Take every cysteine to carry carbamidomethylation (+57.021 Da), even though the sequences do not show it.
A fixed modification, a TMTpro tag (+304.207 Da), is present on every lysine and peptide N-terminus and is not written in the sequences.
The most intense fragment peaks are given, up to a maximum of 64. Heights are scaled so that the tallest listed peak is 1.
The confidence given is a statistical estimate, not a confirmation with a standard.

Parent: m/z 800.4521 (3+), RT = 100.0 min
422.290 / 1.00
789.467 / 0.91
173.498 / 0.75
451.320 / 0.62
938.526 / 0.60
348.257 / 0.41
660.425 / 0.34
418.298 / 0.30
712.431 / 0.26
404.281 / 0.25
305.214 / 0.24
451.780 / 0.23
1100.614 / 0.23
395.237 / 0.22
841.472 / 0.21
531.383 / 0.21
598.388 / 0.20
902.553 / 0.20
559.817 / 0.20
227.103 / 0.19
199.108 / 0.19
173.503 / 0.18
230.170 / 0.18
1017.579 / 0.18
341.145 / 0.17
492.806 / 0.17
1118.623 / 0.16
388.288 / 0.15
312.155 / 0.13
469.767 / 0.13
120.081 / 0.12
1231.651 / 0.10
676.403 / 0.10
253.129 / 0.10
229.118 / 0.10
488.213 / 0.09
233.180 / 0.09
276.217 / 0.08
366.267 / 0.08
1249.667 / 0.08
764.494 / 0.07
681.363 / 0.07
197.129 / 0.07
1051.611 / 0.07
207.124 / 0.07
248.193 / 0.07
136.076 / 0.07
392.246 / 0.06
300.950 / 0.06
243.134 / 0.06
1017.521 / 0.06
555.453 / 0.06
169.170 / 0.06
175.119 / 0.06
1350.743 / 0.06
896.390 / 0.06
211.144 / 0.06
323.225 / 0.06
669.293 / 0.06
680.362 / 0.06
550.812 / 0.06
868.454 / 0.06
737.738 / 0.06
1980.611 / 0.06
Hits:
- ILEEIDTMVLPENFK: firm
Calculated mass: 2398.3315 Da | Precursor error: +1.2 ppm | Cleavages seen: 14 of 14 | Protein: BAG family molecular chaperone regulator 1 (Bag1, B0K019) | Protein's organism: Rattus norvegicus | Neutral mass: 2398.334 Da
Assignments:
120.081: imm(F)
199.108: internal PE-CO
211.144: internal LP
227.103: internal PE
229.118: internal ID
243.134: internal LE
305.214: intact tag
341.145: internal PEN
418.298: b1
451.320: y1
469.767: y5^2
488.213: internal PENF
531.383: b2
598.388: y2
660.425: b3
712.431: y3
789.467: b4
841.472: y4
902.553: b5
938.526: y5
1017.579: b6
1051.611: y6
1100.614: b7-H2O
1118.623: b7
1231.651: b8-H2O
1249.667: b8

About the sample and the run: The analysed material came from Rattus norvegicus. Recorded for this sample: material: whole brain. The digest was prepared with trypsin. Setup: Orbitrap Fusion, HCD.